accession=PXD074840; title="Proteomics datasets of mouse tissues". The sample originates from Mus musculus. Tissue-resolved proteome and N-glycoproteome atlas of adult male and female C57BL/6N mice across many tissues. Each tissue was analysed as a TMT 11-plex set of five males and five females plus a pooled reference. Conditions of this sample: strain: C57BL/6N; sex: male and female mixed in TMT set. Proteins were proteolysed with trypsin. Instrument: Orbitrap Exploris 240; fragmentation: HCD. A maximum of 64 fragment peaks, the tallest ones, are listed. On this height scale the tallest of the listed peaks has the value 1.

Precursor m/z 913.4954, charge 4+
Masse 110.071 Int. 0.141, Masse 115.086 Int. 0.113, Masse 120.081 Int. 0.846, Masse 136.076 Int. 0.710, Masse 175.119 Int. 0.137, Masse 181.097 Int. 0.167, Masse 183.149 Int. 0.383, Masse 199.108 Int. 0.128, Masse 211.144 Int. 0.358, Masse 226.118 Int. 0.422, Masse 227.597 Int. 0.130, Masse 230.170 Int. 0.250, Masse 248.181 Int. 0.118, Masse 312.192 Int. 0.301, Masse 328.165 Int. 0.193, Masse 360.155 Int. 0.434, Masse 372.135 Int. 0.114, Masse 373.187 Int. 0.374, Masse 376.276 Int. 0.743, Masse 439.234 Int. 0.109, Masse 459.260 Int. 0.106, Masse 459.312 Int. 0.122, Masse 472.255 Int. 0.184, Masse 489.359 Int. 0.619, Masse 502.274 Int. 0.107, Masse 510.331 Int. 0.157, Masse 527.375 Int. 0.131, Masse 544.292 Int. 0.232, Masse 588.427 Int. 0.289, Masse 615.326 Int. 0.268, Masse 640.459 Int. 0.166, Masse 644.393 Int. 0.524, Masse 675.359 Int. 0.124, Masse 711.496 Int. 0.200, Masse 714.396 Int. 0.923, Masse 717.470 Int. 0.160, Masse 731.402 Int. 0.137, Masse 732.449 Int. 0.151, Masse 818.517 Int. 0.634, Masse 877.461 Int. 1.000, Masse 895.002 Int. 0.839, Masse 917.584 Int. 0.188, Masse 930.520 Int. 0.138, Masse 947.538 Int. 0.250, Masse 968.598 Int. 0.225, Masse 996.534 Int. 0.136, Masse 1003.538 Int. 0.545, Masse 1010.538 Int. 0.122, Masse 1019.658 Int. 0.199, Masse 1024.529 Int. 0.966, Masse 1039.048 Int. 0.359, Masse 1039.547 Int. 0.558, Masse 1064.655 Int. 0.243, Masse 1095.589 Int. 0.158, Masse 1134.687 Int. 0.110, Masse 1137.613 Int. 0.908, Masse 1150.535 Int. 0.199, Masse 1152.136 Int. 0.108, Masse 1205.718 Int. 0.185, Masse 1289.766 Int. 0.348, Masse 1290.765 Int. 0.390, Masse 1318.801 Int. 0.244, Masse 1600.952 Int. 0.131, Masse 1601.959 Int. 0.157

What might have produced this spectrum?
TK(tmt)GQPFDPTFLIGC(cam)APC(cam)NVIADILFNK(tmt)R
Estimated confidence: 99%

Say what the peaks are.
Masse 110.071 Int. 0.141 none, Masse 115.086 Int. 0.113 none, Masse 120.081 Int. 0.846 imm. F, Masse 136.076 Int. 0.710 none, Masse 175.119 Int. 0.137 y1+, Masse 181.097 Int. 0.167 none, Masse 183.149 Int. 0.383 none, Masse 199.108 Int. 0.128 none, Masse 211.144 Int. 0.358 none, Masse 226.118 Int. 0.422 none, Masse 227.597 Int. 0.130 none, Masse 230.170 Int. 0.250 cleaved tag, Masse 248.181 Int. 0.118 none, Masse 312.192 Int. 0.301 none, Masse 328.165 Int. 0.193 none, Masse 360.155 Int. 0.434 int PFD, Masse 372.135 Int. 0.114 int PC(cam)N, Masse 373.187 Int. 0.374 int QPF, Masse 376.276 Int. 0.743 none, Masse 439.234 Int. 0.109 none, Masse 459.260 Int. 0.106 int PTFL, Masse 459.312 Int. 0.122 b2+, Masse 472.255 Int. 0.184 none, Masse 489.359 Int. 0.619 none, Masse 502.274 Int. 0.107 b7++, Masse 510.331 Int. 0.157 y6++, Masse 527.375 Int. 0.131 none, Masse 544.292 Int. 0.232 none, Masse 588.427 Int. 0.289 none, Masse 615.326 Int. 0.268 none, Masse 640.459 Int. 0.166 none, Masse 644.393 Int. 0.524 b4+, Masse 675.359 Int. 0.124 none, Masse 711.496 Int. 0.200 none, Masse 714.396 Int. 0.923 none, Masse 717.470 Int. 0.160 none, Masse 731.402 Int. 0.137 b11++, Masse 732.449 Int. 0.151 none, Masse 818.517 Int. 0.634 none, Masse 877.461 Int. 1.000 none, Masse 895.002 Int. 0.839 y13++, Masse 917.584 Int. 0.188 none, Masse 930.520 Int. 0.138 y14++, Masse 947.538 Int. 0.250 none, Masse 968.598 Int. 0.225 none, Masse 996.534 Int. 0.136 none, Masse 1003.538 Int. 0.545 b7+, Masse 1010.538 Int. 0.122 y15++, Masse 1019.658 Int. 0.199 y6+, Masse 1024.529 Int. 0.966 none, Masse 1039.048 Int. 0.359 y16++, Masse 1039.547 Int. 0.558 y16++ iso1, Masse 1064.655 Int. 0.243 none, Masse 1095.589 Int. 0.158 y17++, Masse 1134.687 Int. 0.110 y7+, Masse 1137.613 Int. 0.908 none, Masse 1150.535 Int. 0.199 none, Masse 1152.136 Int. 0.108 y18++, Masse 1205.718 Int. 0.185 y8+, Masse 1289.766 Int. 0.348 none, Masse 1290.765 Int. 0.390 none, Masse 1318.801 Int. 0.244 y9+, Masse 1600.952 Int. 0.131 none, Masse 1601.959 Int. 0.157 none

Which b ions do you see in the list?
b2, b4, b7 and b11.